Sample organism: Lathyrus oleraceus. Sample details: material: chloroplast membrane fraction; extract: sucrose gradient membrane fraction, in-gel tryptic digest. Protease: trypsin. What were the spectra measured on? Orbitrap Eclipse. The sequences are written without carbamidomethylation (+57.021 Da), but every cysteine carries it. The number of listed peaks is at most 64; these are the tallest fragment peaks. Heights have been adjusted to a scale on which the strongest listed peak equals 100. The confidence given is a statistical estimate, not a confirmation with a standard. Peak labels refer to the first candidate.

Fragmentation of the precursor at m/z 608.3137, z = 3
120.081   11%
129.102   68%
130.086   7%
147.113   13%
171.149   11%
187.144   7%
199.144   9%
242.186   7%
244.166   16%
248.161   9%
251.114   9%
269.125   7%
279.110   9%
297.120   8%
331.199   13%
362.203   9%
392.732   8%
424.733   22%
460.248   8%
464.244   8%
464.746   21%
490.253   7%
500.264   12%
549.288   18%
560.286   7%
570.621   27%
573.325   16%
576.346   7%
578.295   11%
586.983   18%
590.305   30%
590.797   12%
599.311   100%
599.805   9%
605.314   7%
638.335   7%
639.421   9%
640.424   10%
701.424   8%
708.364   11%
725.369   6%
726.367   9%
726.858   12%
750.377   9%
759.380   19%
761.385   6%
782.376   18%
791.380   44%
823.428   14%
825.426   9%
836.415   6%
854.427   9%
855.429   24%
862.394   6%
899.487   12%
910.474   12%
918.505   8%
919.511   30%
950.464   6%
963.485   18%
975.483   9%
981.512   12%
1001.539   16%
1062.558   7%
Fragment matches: 147.113 = y1, 244.166 = y2, 331.199 = y3, 573.325 = y5, 701.424 = y6, 424.733 = y7++, 963.485 = y8, 1062.558 = y9, 605.314 = y10++, 726.858 = y12++, 791.380 = y13++, 855.429 = y14++, 570.621 = y14+++, 242.186 = b2, 761.385 = b6, 975.483 = b8, 129.102 = y1-H2O, 130.086 = y1-NH3, 392.732 = y7-CH4SO++, 899.487 = y8-CH4SO, 759.380 = y13-CH4SO++, 782.376 = y13-H2O++, 823.428 = y14-CH4SO++, 586.983 = precursor-CH4SO+++, 120.081 = Imm-F
Interpretation: IKENEFVDM(ox)KIESPK, very high
Modifications: oxidation on M9
Chemical formula: C80H131N19O27S
Calculated monoisotopic mass: 1821.9183 Da
Error: +0.6 ppm
Explained intensity: 46%
Taxon: Pisum sativum
Observed mass: 1821.919 Da
Residues the ladder does not order: N4-E5, I11-E12